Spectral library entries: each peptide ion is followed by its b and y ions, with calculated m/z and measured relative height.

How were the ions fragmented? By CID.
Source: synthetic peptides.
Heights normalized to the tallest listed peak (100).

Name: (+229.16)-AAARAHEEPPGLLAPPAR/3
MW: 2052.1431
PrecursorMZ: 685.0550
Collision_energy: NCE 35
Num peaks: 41
300.195 4 b4²⁺
301.207 4 b1
335.714 1 b5²⁺
343.209 2 y3
369.237 1 y7²⁺
372.244 2 b2
404.243 10 b6²⁺
440.262 12 y4
443.282 3 b3
446.274 4 y9²⁺
468.764 19 b7²⁺
494.801 24 y10²⁺
511.299 8 y5
533.286 100 b8²⁺
559.322 3 y11²⁺
581.812 7 b9²⁺
599.383 2 b4
624.383 6 y6
630.338 12 b10²⁺
658.849 16 b11²⁺
670.420 11 b5
692.373 1 y13²⁺
715.391 14 b12²⁺
727.891 2 y14²⁺
737.467 3 y7
771.933 30 b13²⁺
794.488 12 y8
805.942 2 y15²⁺
807.479 44 b6
841.460 2 y16²⁺
855.978 3 b15²⁺
876.979 6 y17²⁺
891.541 9 y9
936.521 2 b7
940.023 10 b17²⁺
988.594 54 y10
1065.564 10 b8
1117.636 8 y11
1246.679 2 y12
1383.738 1 y13
1613.896 1 b14

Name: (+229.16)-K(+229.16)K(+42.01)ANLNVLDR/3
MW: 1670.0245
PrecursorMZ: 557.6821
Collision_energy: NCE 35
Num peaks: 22
175.119 12 y1
294.218 3 b1²⁺
365.216 5 y6²⁺
379.270 8 b2²⁺
403.230 2 y3
414.789 5 b3²⁺
457.756 3 y8²⁺
471.810 9 b4²⁺
502.298 2 y4
528.352 9 b5²⁺
542.809 4 y9²⁺
585.374 19 b6²⁺
587.428 2 b1
616.341 3 y5
634.908 12 b7²⁺
691.450 11 b8²⁺
729.425 3 y6
748.964 100 b9²⁺
757.534 57 b2
843.468 4 y7
914.505 3 y8
1084.611 2 y9

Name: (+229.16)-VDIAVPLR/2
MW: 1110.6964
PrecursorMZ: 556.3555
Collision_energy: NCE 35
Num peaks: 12
175.119 15 y1
329.239 14 b1
385.256 16 y3
444.266 100 b2
484.324 6 y4
557.350 3 b3
628.387 47 b4
668.445 91 y6
727.455 76 b5
783.472 31 y7
824.508 6 b6
937.592 21 b7

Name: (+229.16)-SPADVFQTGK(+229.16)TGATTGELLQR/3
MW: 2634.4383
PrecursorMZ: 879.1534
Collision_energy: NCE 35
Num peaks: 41
317.202 15 b1
414.255 2 b2
416.262 4 y3
485.292 3 b3
529.346 19 y4
573.809 2 y11²⁺
600.319 56 b4
658.388 3 y5
699.387 14 b5
715.410 8 y6
745.424 28 b10²⁺
752.438 7 y12²⁺
780.949 20 y13²⁺
795.948 16 b11²⁺
816.457 15 y7
824.459 19 b12²⁺
831.473 24 y14²⁺
846.456 25 b6
859.978 19 b13²⁺
895.502 11 y15²⁺
910.501 13 b14²⁺
917.505 10 y8
961.025 7 b15²⁺
969.036 9 y16²⁺
974.514 8 b7
988.542 7 y9
989.536 9 b16²⁺
1018.570 100 y17²⁺
1045.564 21 y10
1054.057 36 b17²⁺
1075.562 9 b8
1110.599 18 b18²⁺
1111.603 11 y19²⁺
1132.584 3 b9
1146.611 18 y11
1160.129 88 y20²⁺
1167.141 13 b19²⁺
1231.171 40 b20²⁺
1503.869 2 y12
1560.891 5 y13
1661.938 3 y14

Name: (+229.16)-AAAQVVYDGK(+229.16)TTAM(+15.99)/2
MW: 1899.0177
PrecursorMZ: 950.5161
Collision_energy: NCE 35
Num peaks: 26
301.207 6 b1
372.244 6 b2
439.186 1 y4
443.282 11 b3
571.340 28 b4
615.815 2 y9²⁺
670.409 45 b5
729.379 1 y11²⁺
731.427 13 b10²⁺
764.898 2 y12²⁺
769.477 40 b6
781.951 10 b11²⁺
796.444 3 y5
832.475 22 b12²⁺
853.465 83 y6
867.993 40 b13²⁺
932.540 67 b7
968.492 14 y7
1047.567 100 b8
1104.589 2 b9
1131.555 20 y8
1230.624 16 y9
1329.692 6 y10
1457.751 3 y11
1528.788 3 y12
1599.825 3 y13

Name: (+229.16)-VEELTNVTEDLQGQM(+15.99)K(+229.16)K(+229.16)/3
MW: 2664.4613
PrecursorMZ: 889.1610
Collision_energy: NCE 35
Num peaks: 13
376.276 25 y1
458.281 25 b2
587.324 50 b3
653.899 100 y7²⁺
700.408 50 b4
801.456 25 b5
915.498 50 b6
1008.628 25 y4
1014.567 50 b7
1065.649 25 y5
1104.601 25 y15²⁺
1169.122 50 y16²⁺
1359.684 100 b10

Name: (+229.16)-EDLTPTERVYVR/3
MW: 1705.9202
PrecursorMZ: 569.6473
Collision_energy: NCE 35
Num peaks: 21
175.119 8 y1
274.187 1 y2
346.714 24 y5²⁺
359.213 8 b1
411.235 2 y6²⁺
437.251 8 y3
474.240 62 b2
510.285 8 y8²⁺
536.319 14 y4
586.311 10 b8²⁺
587.324 21 b3
617.351 100 y10²⁺
635.846 4 b9²⁺
674.865 21 y11²⁺
688.371 33 b4
692.420 4 y5
717.377 36 b10²⁺
766.912 43 b11²⁺
886.472 2 b6
1015.515 5 b7
1019.563 1 y8

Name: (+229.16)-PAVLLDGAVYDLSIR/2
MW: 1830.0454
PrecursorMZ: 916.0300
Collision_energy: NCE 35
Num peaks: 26
375.235 2 y3
398.260 22 b2
488.319 41 y4
497.328 34 b3
603.346 3 y5
610.413 34 b4
611.327 6 y11²⁺
723.497 19 b5
766.409 7 y6
838.524 80 b6
865.478 6 y7
895.545 7 b7
936.515 3 y8
966.582 18 b8
993.536 100 y9
1065.651 16 b9
1108.563 25 y10
1221.647 26 y11
1228.714 4 b10
1334.731 28 y12
1343.741 29 b11
1433.800 10 y13
1456.825 4 b12
1504.837 3 y14
1543.857 1 b13
1656.941 2 b14

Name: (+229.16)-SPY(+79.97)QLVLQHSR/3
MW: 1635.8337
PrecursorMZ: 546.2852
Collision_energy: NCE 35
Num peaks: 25
175.119 4 y1
200.109 2 y3²⁺
262.151 12 y2
264.138 2 y4²⁺
317.202 7 b1
320.680 27 y5²⁺
370.214 24 y6²⁺
399.210 33 y3
414.255 11 b2
426.756 11 y7²⁺
490.785 10 y8²⁺
527.268 53 y4
640.353 100 y5
657.285 17 b3
660.827 8 y10²⁺
688.352 8 b9²⁺
731.868 6 b10²⁺
739.421 32 y6
785.343 55 b4
852.505 8 y7
898.427 43 b5
980.564 4 y8
997.496 21 b6
1110.580 3 b7
1238.638 2 b8

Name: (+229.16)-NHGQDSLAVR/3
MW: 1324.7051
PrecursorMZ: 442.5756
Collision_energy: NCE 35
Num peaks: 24
173.116 6 y3²⁺
175.119 44 y1
241.140 21 b2²⁺
269.650 18 b3²⁺
273.174 3 y5²⁺
274.187 9 y2
333.680 85 b4²⁺
344.213 15 b1
345.224 35 y3
391.193 71 b5²⁺
394.717 32 y7²⁺
423.227 32 y8²⁺
434.709 56 b6²⁺
458.309 29 y4
481.272 50 b2
491.757 29 y9²⁺
526.770 41 b8²⁺
538.294 100 b3
545.341 50 y5
576.304 29 b9²⁺
660.367 62 y6
666.352 15 b4
788.426 9 y7
845.448 3 y8

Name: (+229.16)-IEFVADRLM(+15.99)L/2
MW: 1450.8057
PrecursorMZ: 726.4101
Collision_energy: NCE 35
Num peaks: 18
279.137 2 y2
343.254 23 b1
472.297 39 b2
530.803 39 b7²⁺
548.323 50 y4
587.345 18 b8²⁺
619.365 24 b3
660.863 37 b9²⁺
663.349 6 y5
718.434 26 b4
734.387 8 y6
789.471 18 b5
833.455 11 y7
904.498 100 b6
980.523 37 y8
1060.599 3 b7
1109.566 37 y9
1173.683 3 b8